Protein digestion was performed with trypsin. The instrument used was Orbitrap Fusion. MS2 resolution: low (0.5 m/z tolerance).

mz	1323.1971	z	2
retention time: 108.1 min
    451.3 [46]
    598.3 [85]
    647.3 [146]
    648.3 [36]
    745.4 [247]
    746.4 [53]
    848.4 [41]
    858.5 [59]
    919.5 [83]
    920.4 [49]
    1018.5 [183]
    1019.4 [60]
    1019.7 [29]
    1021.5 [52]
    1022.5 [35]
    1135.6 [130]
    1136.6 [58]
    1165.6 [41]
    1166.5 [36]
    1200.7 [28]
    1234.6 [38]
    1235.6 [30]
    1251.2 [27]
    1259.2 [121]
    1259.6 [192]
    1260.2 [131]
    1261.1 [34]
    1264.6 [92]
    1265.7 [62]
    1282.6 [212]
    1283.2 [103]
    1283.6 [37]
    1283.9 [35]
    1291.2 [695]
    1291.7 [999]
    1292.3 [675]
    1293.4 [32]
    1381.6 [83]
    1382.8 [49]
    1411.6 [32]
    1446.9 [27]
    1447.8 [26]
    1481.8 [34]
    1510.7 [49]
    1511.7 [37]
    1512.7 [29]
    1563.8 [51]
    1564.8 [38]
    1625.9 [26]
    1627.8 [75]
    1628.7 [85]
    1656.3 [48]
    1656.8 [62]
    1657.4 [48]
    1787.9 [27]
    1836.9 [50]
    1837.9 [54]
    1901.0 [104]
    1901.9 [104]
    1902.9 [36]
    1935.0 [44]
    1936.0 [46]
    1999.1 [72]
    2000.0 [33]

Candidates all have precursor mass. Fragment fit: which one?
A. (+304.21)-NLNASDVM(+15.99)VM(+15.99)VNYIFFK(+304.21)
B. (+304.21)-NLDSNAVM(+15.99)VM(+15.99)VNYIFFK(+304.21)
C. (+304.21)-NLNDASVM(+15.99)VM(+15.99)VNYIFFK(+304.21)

B, namely (+304.21)-NLDSNAVM(+15.99)VM(+15.99)VNYIFFK(+304.21). The b and y ions that match come to 18 for A, 20 for B and 18 for C.

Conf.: confident
Peaks accounted for: 451.3 = y1, 598.3 = y2, 745.4 = y3, 858.5 = y4, 1021.5 = y5, 1135.6 = y6, 1234.6 = y7, 1381.6 = y8, 1627.8 = y10, 1999.1 = y14, 647.3 = b3, 848.4 = b5, 919.5 = b6, 1018.5 = b7, 1165.6 = b8, 1264.6 = b9, 1411.6 = b10, 1510.7 = b11, 1787.9 = b13, 1901.0 = b14, 648.3 = b3 iso1, 746.4 = y3 iso1, 920.4 = b6 iso1, 1019.4 = b7 iso1, 1022.5 = y5 iso1, 1136.6 = y6 iso1, 1166.5 = b8 iso1, 1235.6 = y7 iso1, 1265.7 = b9 iso1, 1382.8 = y8 iso1, 1511.7 = b11 iso1, 1628.7 = y10 iso1, 1901.9 = b14 iso1, 2000.0 = y14 iso1